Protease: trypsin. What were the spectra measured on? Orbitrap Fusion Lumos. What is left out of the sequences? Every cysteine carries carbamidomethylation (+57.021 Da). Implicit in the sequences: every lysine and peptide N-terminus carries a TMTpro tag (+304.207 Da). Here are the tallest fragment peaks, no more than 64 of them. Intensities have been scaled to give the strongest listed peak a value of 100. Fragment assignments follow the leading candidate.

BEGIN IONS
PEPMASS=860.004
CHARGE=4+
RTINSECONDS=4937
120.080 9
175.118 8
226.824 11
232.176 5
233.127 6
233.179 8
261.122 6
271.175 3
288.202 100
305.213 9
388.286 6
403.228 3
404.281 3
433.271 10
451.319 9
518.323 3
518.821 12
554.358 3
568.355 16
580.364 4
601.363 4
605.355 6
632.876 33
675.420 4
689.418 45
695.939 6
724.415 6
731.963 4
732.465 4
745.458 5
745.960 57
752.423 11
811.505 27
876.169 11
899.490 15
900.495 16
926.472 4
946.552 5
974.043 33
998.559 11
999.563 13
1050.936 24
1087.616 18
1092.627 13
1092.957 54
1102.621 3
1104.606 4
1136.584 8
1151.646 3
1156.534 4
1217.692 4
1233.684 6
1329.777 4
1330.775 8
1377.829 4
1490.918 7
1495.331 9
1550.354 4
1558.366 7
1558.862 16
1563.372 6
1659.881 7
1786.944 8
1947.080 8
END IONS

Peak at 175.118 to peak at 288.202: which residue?
The spacing comes out at 113.084. That corresponds to leucine or isoleucine (L/I), residue mass 113.084.

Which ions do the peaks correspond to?
120.080: imm. F, 175.118: y1, 271.175: y2-NH3, 288.202: y2, 305.213: intact tag, 403.228: y3, 433.271: b1, 518.821: b4 2+, 568.355: b5 2+, 601.363: y5, 632.876: b6 2+, 689.418: b7 2+, 695.939: y9 2+, 745.960: b8 2+, 811.505: y7, 876.169: b15 3+, 974.043: y14 2+, 1151.646: y17 2+, 1377.829: b7, 1490.918: b8, 1947.080: y14

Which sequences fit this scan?
QGNKVELLPENSEFKPIVVDLR (99%)
Likely also present: VNSFFVPYYNDDSGSEK, 3+, precursor 859.43. Ions: 451.319: y1, 518.323: b2, 580.364: y2, 605.355: b3, 724.415: y4, 752.423: b4, 899.490: b5, 926.472: y6, 998.559: b6